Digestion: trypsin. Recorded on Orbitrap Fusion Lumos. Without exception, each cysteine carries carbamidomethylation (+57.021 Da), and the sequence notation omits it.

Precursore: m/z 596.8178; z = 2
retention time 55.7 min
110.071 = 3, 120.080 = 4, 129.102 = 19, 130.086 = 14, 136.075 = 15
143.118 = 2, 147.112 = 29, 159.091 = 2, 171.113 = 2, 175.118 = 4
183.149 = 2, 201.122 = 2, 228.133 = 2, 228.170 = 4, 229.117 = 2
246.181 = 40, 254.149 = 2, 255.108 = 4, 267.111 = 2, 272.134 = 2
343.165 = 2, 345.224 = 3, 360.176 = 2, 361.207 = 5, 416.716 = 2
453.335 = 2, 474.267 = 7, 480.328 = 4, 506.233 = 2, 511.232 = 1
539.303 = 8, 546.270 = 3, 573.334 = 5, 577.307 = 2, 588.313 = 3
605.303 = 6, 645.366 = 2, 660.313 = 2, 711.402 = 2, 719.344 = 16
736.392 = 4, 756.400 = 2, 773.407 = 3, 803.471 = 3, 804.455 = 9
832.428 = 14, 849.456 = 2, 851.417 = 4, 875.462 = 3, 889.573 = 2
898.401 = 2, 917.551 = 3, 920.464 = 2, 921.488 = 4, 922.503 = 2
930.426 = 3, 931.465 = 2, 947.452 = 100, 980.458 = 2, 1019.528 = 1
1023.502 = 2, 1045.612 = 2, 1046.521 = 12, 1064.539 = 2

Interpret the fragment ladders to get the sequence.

In neutral form, the 2+ precursor at m/z 596.8178 has a mass of 1191.621 Da.

The y ions, taken from the C-terminus, build up from water plus a proton (19.018):
y1 147.112: +128.094 = K
y2 246.181: +99.069 = V
y3 361.207: +115.026 = D
Gap between the last y ion and the whole peptide (MH+): 831.42 = an unassigned stretch

b ions, from the N-terminus, starting at a proton (1.007):
b2 272.134: +271.127 = perhaps D + R (order unknown)
b4 506.233: +234.099 = perhaps A + Y, or F + S, or H + P (order unknown)
b5 605.303: +99.070 = V
b6 719.344: +114.041 = N
b7 832.428: +113.084 = L/I
b8 947.452: +115.024 = D
b9 1046.521: +99.069 = V
Interval from the last b ion to the full peptide (MH+ less H2O): 128.10 = K

Reading, N- to C-terminus: [271.127][234.099]VNLDVK (unresolved stretches are given as masses). Each L may be isoleucine.

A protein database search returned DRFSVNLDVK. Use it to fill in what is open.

DR weighs 271.128, for the gap of 271.127.
FS weighs 234.100, for the gap of 234.099.
Peptide mass: 1191.625 Da (calculated).

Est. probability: 0.99
Assigned peaks:
947.452 → b8
246.181 → y2
147.112 → y1
129.102 → y1-18
719.344 → b6
832.428 → b7
130.086 → y1-17
1046.521 → b9
539.303 → y9^2
605.303 → b5
361.207 → y3
120.080 → immonium F
255.108 → b2-17
228.170 → y2-18
930.426 → b8-17
416.716 → b7^2
228.133 → int(NL)
506.233 → b4
229.117 → int(LD)
272.134 → b2
577.307 → a5
360.176 → b6^2
201.122 → int(LD-28)
Probably co-isolated: NKDQGTYEDYVEGLR, charge 3, m/z 596.28; its peaks: y1 175.118, y3 345.224, y4 474.267, y5 573.334, y6 736.392, y7 851.417, y8 980.458